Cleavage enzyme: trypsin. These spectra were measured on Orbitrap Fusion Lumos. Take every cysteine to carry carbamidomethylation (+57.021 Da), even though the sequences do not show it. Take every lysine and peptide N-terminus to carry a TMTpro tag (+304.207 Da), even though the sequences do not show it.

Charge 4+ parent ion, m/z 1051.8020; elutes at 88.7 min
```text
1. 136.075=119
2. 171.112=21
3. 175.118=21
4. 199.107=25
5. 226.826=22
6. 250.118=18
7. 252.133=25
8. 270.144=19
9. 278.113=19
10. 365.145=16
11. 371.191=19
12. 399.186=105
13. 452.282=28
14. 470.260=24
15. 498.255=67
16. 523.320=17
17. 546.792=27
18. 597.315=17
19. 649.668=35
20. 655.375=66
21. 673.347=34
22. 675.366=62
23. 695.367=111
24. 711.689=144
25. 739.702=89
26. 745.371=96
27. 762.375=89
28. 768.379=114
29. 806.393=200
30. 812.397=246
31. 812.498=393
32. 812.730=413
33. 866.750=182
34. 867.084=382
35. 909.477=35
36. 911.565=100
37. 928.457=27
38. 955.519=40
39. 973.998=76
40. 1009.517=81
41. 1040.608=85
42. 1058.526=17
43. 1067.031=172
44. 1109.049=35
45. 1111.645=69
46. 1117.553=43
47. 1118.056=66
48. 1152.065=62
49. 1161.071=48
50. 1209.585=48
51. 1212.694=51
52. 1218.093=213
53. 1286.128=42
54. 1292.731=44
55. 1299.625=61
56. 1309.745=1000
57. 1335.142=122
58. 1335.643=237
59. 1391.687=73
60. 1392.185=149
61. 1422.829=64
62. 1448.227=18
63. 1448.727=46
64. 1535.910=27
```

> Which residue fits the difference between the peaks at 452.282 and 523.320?
Gap 71.038: alanine (A), residue mass 71.037.

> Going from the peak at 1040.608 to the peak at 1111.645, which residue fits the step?
A difference of 71.037 is observed; it matches alanine (A), residue mass 71.037.

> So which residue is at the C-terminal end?
R = arginine.

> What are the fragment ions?
1309.75 (y12), 812.73 (b19^3 13C), 812.50 (y7), 867.08 (b20^3 13C), 812.40 (b19^3), 1335.64 (b21^2 13C), 1218.09 (b19^2), 866.75 (b20^3), 1067.03 (b16^2), 1392.19 (b22^2 13C), 711.69 (b16^3), 1335.14 (b21^2), 136.08 (immonium Y), 695.37 (b4), 399.19 (int PTAE), 911.57 (y8), 745.37 (b17^3), 1040.61 (y9), 1009.52 (b15^2), 974.00 (b14^2), 1391.69 (b22^2), 1111.65 (y10), 498.26 (int PTAEV), 655.38 (y12^2), 1118.06 (b17^2 13C), 1422.83 (y13), 675.37 (b9^2), 1152.07 (b18-18^2), 1299.63 (b20^2), 1212.69 (y11), 1161.07 (b18^2), 1209.59 (b19-17^2), 1448.73 (b23^2 13C), 1117.55 (b17^2), 955.52 (b6), 909.48 (b13^2), 649.67 (b14^3), 1109.05 (b17-17^2), 673.35 (b15^3), 452.28 (b1), 1535.91 (y14), 546.79 (b7^2), 199.11 (int PT), 252.13 (int PTA-18), 175.12 (y1), 171.11 (int PT-28), 278.11 (int NY), 270.14 (int PTA), 1448.23 (b23^2), 250.12 (int NY-28), 597.32 (b8^2), 523.32 (b2), 1058.53 (b16-17^2), 365.15 (int SNY)

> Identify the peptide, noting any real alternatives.
FAGDLFHTRPLEEEADTSNYALIPTAEVPLTNLVR
P(correct): 0.99

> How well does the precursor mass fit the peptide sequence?
That is an error of -0.6 ppm, since the calculated m/z is 1051.8026.

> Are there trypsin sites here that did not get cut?
None were missed.

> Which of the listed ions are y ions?
y1, y7, y8, y9, y10, y11, y12, y13 and y14.